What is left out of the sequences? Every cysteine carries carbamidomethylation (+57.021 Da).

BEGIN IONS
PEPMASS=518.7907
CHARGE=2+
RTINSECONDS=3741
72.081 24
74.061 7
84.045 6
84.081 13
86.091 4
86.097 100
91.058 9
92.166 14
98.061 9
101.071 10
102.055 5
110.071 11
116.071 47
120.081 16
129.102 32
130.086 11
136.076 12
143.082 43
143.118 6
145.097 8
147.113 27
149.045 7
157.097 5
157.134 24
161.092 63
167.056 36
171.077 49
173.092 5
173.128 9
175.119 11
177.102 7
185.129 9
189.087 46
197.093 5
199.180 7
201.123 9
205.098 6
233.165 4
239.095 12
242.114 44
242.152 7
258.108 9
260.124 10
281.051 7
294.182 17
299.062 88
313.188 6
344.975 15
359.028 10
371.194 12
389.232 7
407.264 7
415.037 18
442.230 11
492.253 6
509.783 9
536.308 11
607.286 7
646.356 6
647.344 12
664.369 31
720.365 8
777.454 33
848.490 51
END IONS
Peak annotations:
- 147.113: y1 +K
- 536.308: y4 +P(ox)YI
- 664.369: y5 +Q
- 777.454: y6 +L
- 389.232: y6^2+
- 848.490: y7 +A
- 189.087: b2 +ST
- 260.124: b3 +A
- 129.102: y1-H2O
- 130.086: y1-NH3
- 647.344: y5-NH3
- 171.077: b2-H2O
- 242.114: b3-H2O
- 161.092: a2
- 509.783: precursor-H2O^2+
- 145.097: internal TA-CO
- 157.134: internal AL-CO
- 173.092: internal TA
- 185.129: internal AL
- 242.152: internal LQ
- 313.188: internal ALQ
- 74.061: imm(T)
- 84.045: imm(Q-NH3)
- 84.081: imm(K-NH3)
- 86.097: imm(L/I)
- 101.071: imm(Q)
- 136.076: imm(Y)
Potential peptides:
#1 STALQP(ox)YIK (0.70)

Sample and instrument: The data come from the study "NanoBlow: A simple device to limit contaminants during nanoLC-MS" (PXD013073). The specimen is from Mus musculus. Conditions of this sample: material: brain tryptic digest; dose: 100 ng peptide injected. The protease used was trypsin. For these measurements the instrument was Q Exactive and fragmentation was done by HCD.